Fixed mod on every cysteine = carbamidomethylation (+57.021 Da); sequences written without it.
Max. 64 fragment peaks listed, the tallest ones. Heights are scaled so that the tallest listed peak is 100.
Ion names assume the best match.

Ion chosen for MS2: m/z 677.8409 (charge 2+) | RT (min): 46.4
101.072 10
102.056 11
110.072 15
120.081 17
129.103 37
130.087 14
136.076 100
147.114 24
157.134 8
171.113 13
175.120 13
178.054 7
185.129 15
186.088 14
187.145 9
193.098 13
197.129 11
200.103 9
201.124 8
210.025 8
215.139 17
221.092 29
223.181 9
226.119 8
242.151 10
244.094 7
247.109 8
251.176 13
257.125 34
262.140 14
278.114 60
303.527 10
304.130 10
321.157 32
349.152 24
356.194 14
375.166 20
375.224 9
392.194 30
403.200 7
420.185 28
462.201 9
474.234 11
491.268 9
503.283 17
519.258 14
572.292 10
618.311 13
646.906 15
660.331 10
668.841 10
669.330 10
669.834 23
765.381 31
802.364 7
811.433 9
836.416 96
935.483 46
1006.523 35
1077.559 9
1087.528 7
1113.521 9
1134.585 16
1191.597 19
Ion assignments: imm(Q) (101.07), imm(F) (120.08), y1-H2O (129.10), y1-NH3 (130.09), imm(Y) (136.08), y1 (147.11), internal AV (171.11), internal GGA (186.09), a2 (193.10), internal GAA (200.10), b2 (221.09), internal QI (242.15), internal DQ (244.09), internal GGAA (257.13), y2 (262.14), b3 (278.11), a4 (321.16), b4 (349.15), y3 (375.22), a5 (392.19), b5 (420.19), internal AFDQ (462.20), y4 (503.28), b6 (519.26), y5 (618.31), parent-NH3++ (669.33), y6 (765.38), y7 (836.42), y8 (935.48), y9 (1006.52), y10 (1077.56), y11 (1134.59), y12 (1191.60)
ID: YGGAAVAFDQIDK
Assignment confidence: very high, 99%
PTMs: none
Elemental formula: C61H91N15O20
Matched intensity: 71%
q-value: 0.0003
Protein: Elongation factor Tu (tuf, A0ABT6T976)
Position in protein: 40-52
Observed mass: 1353.667 Da
Order not shown by the fragments: none

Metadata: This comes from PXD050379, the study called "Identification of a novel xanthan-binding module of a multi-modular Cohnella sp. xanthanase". Sampled organism(s): Cohnella sp. Sample details: strain: 56 VKM B-36720; genome: JAZDQE000000000; material: culture supernatant (secretome); extract: in-gel tryptic digest. Protein cleavage by trypsin. Acquisition: HCD on Q Exactive HF.